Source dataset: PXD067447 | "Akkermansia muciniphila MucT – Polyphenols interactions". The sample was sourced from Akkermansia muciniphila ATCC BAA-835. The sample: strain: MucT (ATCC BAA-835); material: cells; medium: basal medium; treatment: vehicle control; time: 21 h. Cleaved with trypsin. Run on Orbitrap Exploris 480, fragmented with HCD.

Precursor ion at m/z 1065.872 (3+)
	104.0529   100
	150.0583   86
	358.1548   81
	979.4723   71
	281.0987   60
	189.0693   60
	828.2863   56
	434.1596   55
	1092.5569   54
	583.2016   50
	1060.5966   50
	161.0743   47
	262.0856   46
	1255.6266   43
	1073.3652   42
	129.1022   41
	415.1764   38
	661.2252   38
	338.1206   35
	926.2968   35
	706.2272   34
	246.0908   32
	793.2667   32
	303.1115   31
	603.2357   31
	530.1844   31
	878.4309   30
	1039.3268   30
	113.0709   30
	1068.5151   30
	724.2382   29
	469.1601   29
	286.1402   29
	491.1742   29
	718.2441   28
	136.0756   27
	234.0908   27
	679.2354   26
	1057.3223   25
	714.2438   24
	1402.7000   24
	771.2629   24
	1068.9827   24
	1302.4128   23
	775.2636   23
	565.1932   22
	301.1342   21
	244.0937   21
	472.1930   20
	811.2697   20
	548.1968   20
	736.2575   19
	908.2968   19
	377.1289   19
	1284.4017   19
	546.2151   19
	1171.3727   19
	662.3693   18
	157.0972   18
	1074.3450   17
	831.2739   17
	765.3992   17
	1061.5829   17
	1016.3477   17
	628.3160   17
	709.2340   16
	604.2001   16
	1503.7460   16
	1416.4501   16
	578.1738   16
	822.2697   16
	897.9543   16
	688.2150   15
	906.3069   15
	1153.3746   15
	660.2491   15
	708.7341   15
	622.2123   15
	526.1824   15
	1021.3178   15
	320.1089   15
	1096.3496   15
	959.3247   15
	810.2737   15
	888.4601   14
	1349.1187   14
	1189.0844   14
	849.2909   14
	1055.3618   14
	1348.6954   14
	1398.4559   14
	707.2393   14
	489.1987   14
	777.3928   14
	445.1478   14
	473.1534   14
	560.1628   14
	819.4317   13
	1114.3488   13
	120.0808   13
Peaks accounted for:
878.4309  y8
979.4723  y9 +T
1092.5569  y10 +L
1255.6266  y11 +Y
628.3160  y11++
1402.7000  y12 +F
1503.7460  y13 +T
1189.0844  y21++
157.0972  b2 +GV
286.1402  b3 +E
819.4317  b8
1060.5966  b10 +KI
765.3992  b15++
888.4601  b17-H2O++
129.1022  a2
120.0808  imm. F
136.0756  imm. Y
Candidate: GVELTGYVKIPEDGAYTFYLTTDENKGSK
Confidence in the match: 90%
Other candidates: none
Modifications: none
Molecular formula: C144H219N33O49
Theoretical neutral mass: 3194.5659 Da
Matched intensity: 18%
Bonds covered: 11 of 28
Protein: Sulfatase (Amuc_0451, B2UNH7)
Protein positions: 608-636
Species: Akkermansia muciniphila
Observed mass: 3194.594 Da